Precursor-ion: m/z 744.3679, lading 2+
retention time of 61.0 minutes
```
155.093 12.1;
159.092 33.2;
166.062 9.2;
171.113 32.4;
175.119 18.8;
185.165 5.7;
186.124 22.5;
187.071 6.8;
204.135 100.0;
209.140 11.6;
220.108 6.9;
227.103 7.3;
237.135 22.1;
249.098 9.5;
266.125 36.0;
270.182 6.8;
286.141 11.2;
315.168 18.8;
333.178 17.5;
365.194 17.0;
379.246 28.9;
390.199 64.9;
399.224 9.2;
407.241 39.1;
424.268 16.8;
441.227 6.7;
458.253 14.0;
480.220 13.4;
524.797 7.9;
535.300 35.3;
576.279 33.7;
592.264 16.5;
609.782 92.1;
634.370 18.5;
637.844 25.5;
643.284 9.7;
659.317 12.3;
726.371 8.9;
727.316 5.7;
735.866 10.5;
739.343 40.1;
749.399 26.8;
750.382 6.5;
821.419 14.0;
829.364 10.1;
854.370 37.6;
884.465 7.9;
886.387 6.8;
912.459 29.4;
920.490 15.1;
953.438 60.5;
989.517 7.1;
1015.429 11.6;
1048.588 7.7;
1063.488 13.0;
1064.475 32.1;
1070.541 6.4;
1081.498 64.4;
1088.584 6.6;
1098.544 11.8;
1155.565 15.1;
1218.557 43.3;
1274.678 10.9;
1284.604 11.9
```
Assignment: GLVHQVDYWGEGK - very strong, 99%
Molecular formula: C68H98N18O20; Error: +0.5 ppm; Bond coverage: 10 of 12; From protein: 30K protein 14 (119628327, H9B447); Neutral mass: 1486.721 Da
Fragment matches:
```
155.093 12.1 = ?;
159.092 33.2 = immonium W;
166.062 9.2 = ?;
171.113 32.4 = b2;
175.119 18.8 = ?;
185.165 5.7 = ?;
186.124 22.5 = y2-H2O;
187.071 6.8 = internal GE;
204.135 100.0 = y2;
209.140 11.6 = internal VH-CO;
220.108 6.9 = ?;
227.103 7.3 = ?;
237.135 22.1 = internal VH;
249.098 9.5 = ?;
266.125 36.0 = internal HQ;
270.182 6.8 = b3;
286.141 11.2 = ?;
315.168 18.8 = y3-H2O;
333.178 17.5 = y3;
365.194 17.0 = internal VHQ;
379.246 28.9 = a4;
390.199 64.9 = y4;
399.224 9.2 = ?;
407.241 39.1 = b4;
424.268 16.8 = ?;
441.227 6.7 = ?;
458.253 14.0 = ?;
480.220 13.4 = internal HQVD;
524.797 7.9 = ?;
535.300 35.3 = b5;
576.279 33.7 = y5;
592.264 16.5 = ?;
609.782 92.1 = y10^2;
634.370 18.5 = b6;
637.844 25.5 = ?;
643.284 9.7 = ?;
659.317 12.3 = y11^2;
726.371 8.9 = ?;
727.316 5.7 = ?;
735.866 10.5 = ?;
739.343 40.1 = y6;
749.399 26.8 = b7;
750.382 6.5 = ?;
821.419 14.0 = ?;
829.364 10.1 = ?;
854.370 37.6 = y7;
884.465 7.9 = a8;
886.387 6.8 = ?;
912.459 29.4 = b8;
920.490 15.1 = ?;
953.438 60.5 = y8;
989.517 7.1 = ?;
1015.429 11.6 = ?;
1048.588 7.7 = ?;
1063.488 13.0 = y9-H2O;
1064.475 32.1 = y9-NH3;
1070.541 6.4 = a9;
1081.498 64.4 = y9;
1088.584 6.6 = ?;
1098.544 11.8 = b9;
1155.565 15.1 = b10;
1218.557 43.3 = y10;
1274.678 10.9 = ?;
1284.604 11.9 = b11
```

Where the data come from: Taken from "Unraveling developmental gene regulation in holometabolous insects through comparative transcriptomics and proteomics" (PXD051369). The sample was sourced from Bombyx mori. Cryo-milled whole animals lysed in LDS/DTT, short NuPAGE gel run, in-gel trypsin digestion, C18 StageTips; 50 cm C18 nanoLC, Orbitrap Exploris 480, positive mode, top-20 DDA; MaxQuant LFQ. The sample: material: whole animal; time: pupa, day 3 post-pupation; stage: pupa. Digestion of the proteins employed trypsin. The fragmentation method was HCD, and the measurements were made on Orbitrap Exploris 480.